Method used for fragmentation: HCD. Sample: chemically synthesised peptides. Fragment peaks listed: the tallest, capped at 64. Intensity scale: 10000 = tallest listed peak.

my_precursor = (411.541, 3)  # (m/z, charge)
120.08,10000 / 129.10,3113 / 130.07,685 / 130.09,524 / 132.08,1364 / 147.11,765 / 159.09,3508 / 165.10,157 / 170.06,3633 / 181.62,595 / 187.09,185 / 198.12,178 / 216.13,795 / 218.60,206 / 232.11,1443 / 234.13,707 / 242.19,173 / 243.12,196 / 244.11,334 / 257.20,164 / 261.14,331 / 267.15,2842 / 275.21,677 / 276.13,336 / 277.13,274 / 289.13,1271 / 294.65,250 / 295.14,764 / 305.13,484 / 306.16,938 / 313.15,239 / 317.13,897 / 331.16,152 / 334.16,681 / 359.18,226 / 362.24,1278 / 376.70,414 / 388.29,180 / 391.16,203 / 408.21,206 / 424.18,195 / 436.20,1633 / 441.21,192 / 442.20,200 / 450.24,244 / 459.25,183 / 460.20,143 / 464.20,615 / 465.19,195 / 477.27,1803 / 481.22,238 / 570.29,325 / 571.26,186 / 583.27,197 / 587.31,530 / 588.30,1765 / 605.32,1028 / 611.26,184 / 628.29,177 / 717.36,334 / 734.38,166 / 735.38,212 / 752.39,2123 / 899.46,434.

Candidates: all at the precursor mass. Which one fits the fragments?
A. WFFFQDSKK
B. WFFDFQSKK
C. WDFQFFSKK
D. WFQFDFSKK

A: WFFFQDSKK. Count the b and y ions that match: 13 for A, 10 for B, 4 for C and 7 for D.

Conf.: high
Peak labels:
immonium F: 120.08
y1-18: 129.10
y1-17: 130.09
y1: 147.11
immonium W: 159.09
y3^2: 181.62
internal SK-18: 198.12
internal SK: 216.13
y2-18: 257.20
internal FF-28: 267.15
y2: 275.21
internal FQ: 276.13
y5-17^2: 294.65
internal FF: 295.14
a2: 306.16
internal DSK-18: 313.15
internal DSK: 331.16
b2: 334.16
y3: 362.24
y6^2: 376.70
internal FQD: 391.16
y7^2: 450.24
y4-18: 459.25
y4: 477.27
b3: 481.22
y5-18: 587.31
y5-17: 588.30
y5: 605.32
b4: 628.29
y6-18: 734.38
y6: 752.39
y7: 899.46